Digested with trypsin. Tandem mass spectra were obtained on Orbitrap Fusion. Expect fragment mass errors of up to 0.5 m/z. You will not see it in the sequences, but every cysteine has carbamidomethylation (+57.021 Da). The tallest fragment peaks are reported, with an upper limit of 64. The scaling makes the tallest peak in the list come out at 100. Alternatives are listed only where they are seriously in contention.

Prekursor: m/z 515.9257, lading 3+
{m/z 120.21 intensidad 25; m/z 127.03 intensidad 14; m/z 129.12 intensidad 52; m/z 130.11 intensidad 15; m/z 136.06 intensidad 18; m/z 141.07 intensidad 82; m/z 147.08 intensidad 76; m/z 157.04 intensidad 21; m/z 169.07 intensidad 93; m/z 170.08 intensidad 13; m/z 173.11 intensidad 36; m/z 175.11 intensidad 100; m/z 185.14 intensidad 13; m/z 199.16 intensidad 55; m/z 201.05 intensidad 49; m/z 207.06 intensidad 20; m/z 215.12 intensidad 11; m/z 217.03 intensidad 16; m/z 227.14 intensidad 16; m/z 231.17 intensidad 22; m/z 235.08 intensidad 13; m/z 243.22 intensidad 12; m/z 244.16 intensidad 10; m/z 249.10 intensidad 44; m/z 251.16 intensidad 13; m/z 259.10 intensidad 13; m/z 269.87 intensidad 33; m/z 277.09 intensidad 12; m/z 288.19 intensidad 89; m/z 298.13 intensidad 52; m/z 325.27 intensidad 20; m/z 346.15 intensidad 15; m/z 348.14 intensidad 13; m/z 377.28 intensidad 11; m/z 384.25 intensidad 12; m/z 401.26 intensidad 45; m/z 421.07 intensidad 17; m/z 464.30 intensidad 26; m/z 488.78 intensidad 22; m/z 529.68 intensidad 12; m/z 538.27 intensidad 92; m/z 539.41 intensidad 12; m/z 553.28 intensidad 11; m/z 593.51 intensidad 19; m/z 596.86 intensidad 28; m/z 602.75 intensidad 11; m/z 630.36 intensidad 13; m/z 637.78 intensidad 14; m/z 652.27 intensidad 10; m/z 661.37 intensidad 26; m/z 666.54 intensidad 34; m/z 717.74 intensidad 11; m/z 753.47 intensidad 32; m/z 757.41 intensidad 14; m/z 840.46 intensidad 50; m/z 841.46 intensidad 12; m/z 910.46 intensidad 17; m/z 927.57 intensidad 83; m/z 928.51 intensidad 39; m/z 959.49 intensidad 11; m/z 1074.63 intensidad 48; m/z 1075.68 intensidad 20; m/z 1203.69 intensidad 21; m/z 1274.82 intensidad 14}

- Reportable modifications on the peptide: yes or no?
  No reportable modification.

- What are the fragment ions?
  175.11 y1 or b2
538.27 y4
288.19 y2
927.57 y8
147.08 a2
840.46 y7
1074.63 y9
401.26 y3
928.51 y8 13C
666.54 y5
269.87 y4^2+
753.47 y6
464.30 y8^2+
120.21 immonium F
157.04 b2-H2O or y1-H2O
1203.69 y10
1075.68 y9 13C
593.51 y10-H2O^2+
910.46 y8-NH3
421.07 y7^2+
637.78 y11^2+
384.25 y3-NH3
539.41 y4 13C
841.46 y7 13C
377.28 y6^2+
602.75 y10^2+

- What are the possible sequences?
    SSPAEFSSSQHLLR	secure, 99%

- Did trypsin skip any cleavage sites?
  None were missed.

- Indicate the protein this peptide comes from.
  GRB2-associated-binding protein 2 (Gab2, Q9EQH1), residues 142 to 155.